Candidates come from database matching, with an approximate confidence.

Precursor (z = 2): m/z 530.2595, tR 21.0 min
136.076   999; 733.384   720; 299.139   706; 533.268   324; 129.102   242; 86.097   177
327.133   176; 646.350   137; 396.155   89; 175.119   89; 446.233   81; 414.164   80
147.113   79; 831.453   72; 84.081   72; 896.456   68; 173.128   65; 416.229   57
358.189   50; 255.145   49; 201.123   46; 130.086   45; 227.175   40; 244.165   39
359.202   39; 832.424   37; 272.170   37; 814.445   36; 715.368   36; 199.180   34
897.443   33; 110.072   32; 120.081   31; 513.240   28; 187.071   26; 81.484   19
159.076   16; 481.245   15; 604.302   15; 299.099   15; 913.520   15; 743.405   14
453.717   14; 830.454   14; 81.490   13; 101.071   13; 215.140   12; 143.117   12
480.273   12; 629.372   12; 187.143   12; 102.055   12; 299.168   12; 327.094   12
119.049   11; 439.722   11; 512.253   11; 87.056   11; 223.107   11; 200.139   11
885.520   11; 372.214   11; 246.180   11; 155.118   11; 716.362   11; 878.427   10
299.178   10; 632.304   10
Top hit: YYSISSSPR
Reliability: 99%
Mods: none | Theoretical neutral mass: 1058.5033 Da | Error: +1.1 ppm | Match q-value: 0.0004 | Residues whose order the peaks leave open: none
Fragment ions:
mz,ion
136.076,imm. Y
733.384,y7
299.139,a2
533.268,y5
86.097,imm. L/I
327.133,b2
646.350,y6
396.155,b3-H2O
175.119,y1
446.233,y4
414.164,b3
896.456,y8
173.128,internal SI-CO
358.189,y7-H2O²⁺
255.145,y2-NH3
201.123,internal SI
359.202,y3
272.170,y2
715.368,y7-H2O
439.722,y8-H2O²⁺
716.362,y7-NH3
878.427,y8-H2O

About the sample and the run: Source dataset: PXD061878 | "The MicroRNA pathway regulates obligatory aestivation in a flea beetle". Taxon: Psylliodes chrysocephalus. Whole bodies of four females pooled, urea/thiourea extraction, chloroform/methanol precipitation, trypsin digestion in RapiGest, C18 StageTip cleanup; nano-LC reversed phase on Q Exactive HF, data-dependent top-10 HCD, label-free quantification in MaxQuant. Sample conditions: material: whole body, adult females (pool of 4). Proteolysis was carried out with trypsin. Note that fragmentation was by HCD.